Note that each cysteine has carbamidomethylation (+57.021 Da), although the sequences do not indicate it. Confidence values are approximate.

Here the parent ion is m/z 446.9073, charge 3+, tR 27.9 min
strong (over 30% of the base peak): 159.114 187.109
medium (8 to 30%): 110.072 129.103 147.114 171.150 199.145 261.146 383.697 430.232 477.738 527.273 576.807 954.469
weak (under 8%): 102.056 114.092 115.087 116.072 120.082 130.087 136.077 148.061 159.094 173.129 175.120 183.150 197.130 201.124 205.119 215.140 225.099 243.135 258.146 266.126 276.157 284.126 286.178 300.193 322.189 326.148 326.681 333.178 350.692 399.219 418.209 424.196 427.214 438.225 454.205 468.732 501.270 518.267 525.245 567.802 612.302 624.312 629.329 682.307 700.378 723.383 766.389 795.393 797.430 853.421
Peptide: SVVVTSHQAPGEK (99%)
Mods: none
Molecular formula: C57H95N17O20
Mass error: +4.6 ppm
Explained intensity: 79%
Backbone bonds with an ion: 11 of 12
Source protein: Zinc-alpha-2-glycoprotein (AZGP1, P25311)
Location: 208-220
Residues the ladder does not order: S1-V2
Annotation: 159.114 a2, 187.109 b2, 171.150 int VV-CO, 477.738 y9++, 430.232 y4, 954.469 y9, 147.114 y1, 527.273 y10++, 199.145 int VV, 383.697 y7++, 576.807 y11++, 129.103 y1-H2O, 110.072 imm H, 501.270 y5, 853.421 y8, 130.087 y1-NH3, 427.214 y8++, 629.329 y6, 766.389 y7, 173.129 int VT-CO, 300.193 int VVT, 201.124 int VT, 102.056 imm E, 286.178 b3, 612.302 y6-NH3, 333.178 y3, 225.099 int SH, 284.126 int PGE, 258.146 y2-H2O, 454.205 int TSHQ, 518.267 y10-H2O++, 567.802 y11-H2O++, 468.732 y9-H2O++, 276.157 y2, 326.148 int TSH, 266.126 int HQ, 424.196 int SHQA, 418.209 y8-H2O++

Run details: This sample is of Homo sapiens origin. Sample conditions: material: saliva; clinical group: healthy; fraction: 7. Fragmentation = HCD.